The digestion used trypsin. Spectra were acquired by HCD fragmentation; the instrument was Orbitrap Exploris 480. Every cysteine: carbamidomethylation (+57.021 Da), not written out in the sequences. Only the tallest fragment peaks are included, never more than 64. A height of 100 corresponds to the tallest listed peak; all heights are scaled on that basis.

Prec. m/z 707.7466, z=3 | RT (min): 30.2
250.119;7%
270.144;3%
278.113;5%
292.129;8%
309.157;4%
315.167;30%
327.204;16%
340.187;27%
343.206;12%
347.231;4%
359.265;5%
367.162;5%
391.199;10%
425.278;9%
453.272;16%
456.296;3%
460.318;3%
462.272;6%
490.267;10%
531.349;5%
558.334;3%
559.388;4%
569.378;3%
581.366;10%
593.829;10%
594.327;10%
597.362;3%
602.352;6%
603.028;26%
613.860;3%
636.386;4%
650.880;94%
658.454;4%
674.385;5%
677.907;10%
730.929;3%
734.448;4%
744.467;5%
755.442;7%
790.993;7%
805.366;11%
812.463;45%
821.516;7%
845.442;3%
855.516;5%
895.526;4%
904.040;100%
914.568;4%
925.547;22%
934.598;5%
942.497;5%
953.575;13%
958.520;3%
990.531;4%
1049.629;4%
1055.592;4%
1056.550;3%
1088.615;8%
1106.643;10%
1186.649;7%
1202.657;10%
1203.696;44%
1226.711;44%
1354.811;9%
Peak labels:
y3 347.231
y4 460.318
y5 531.349
y7 744.467
y9 914.568
y12 1226.711
y12²⁺ 613.860
y13 1354.811
y13²⁺ 677.907
y14²⁺ 734.448
y15²⁺ 790.993
y16²⁺ 855.516
y17²⁺ 904.040
y17³⁺ 603.028
y18²⁺ 953.575
b3 315.167
b8 895.526
internal INV 327.204
internal PEL 340.187
internal PELI 453.272
internal PELIK 581.366
Assignment: SQVPELIKPSQGINVALLSK
Estimated probability: 99%
Modified residues: none; Precursor mass error: -1.2 ppm; Bonds covered: 12 of 19; Measured neutral mass: 2120.218 Da; Residues whose order the peaks leave open: S1-Q2, P9-Q11, G12-I13, N14-V15, L18-K20
Apparently also in the isolation window: GGPPGDLYVTVIVK (2+), giving b4 309.157, y3 359.265, y6 658.454, y7 821.516, y8 934.598, y9 1049.629, y10 1106.643, y11 1203.696